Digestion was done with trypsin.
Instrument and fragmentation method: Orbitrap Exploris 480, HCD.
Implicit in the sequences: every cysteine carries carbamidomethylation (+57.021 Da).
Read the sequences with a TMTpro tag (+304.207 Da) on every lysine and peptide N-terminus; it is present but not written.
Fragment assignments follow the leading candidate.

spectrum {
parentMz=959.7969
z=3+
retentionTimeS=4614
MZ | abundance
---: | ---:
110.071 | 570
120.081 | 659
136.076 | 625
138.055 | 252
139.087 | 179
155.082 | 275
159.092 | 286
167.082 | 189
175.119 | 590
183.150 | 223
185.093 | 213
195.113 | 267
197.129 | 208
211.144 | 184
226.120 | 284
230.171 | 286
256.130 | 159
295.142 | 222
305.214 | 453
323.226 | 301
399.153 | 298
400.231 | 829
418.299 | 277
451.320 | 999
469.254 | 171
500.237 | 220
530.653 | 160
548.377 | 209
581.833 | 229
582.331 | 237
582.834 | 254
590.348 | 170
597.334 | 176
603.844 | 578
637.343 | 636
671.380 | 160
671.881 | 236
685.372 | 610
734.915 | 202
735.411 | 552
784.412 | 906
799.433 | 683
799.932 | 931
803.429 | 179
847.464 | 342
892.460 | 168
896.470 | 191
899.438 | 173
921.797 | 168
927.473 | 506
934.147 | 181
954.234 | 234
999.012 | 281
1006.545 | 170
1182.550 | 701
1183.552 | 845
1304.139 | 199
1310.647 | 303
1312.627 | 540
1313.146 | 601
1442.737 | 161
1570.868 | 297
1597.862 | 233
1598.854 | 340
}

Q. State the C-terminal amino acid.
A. Residue: arginine (R).

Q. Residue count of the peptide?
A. A total of 21 residues.

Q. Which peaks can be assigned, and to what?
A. 175.119 = y1+, 400.231 = y3+, 418.299 = b1+, 603.844 = b7++, 685.372 = b8++, 734.915 = b9++, 1597.862 = b10+, 799.433 = b10++, 469.254 = y4-H3PO4+, 637.343 = y6-H3PO4+, 784.412 = y7-H3PO4+, 899.438 = y8-H3PO4+, 1182.550 = y11-H3PO4+, 399.153 = internal-PGED, 120.081 = imm(F), 136.076 = imm(Y), 305.214 = tag ion, 799.932 = b10++ M+1, 1183.552 = y11-H3PO4+ M+1, 1598.854 = b10+ M+1

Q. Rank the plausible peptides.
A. LIRDFQEYVEPGEDFPAS(ph)PQR
Estimated confidence: 0.99
Close rivals: nothing close

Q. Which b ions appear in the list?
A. b1, b7, b8, b9 and b10.

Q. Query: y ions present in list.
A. y1 and y3.